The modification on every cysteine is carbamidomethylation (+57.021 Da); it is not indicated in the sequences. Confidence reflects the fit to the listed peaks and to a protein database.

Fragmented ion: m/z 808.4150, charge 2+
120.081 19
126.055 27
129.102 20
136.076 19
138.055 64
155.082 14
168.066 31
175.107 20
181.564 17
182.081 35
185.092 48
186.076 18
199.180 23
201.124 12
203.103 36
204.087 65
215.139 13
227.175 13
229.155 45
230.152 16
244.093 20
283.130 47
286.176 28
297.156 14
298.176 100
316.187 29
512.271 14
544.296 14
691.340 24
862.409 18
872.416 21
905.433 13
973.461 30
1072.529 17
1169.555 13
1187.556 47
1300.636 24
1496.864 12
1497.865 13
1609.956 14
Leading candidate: TTLIDVTKGQFETY
Confidence: 0.99
Modified residues: none | Molecular formula: C73H114N16O25 | Calculated mass: 1614.8141 Da | Share of listed intensity explained: 56% | Bonds covered: 8 of 13 | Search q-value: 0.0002 | Protein: Acid ceramidase (ASAH1, Q13510) | Taxon: Homo sapiens | Measured neutral mass: 1614.815 Da
What each peak is:
182.08	y1
283.13	y2
872.42	y7
973.46	y8
1072.53	y9
1187.56	y10
1300.64	y11
203.10	b2
316.19	b3
544.30	b5
1169.56	y10-H2O
185.09	b2-H2O
298.18	b3-H2O
175.11	a2
199.18	int(LI-CO)
201.12	int(VT)
215.14	int(TL)
227.18	int(LI)
230.15	int(TK)
120.08	immonium F
136.08	immonium Y

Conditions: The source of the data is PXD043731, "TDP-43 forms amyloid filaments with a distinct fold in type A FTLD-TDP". Sample origin: Homo sapiens. Digestion protease: chymotrypsin. Fragmentation: HCD; instrument: Orbitrap Eclipse.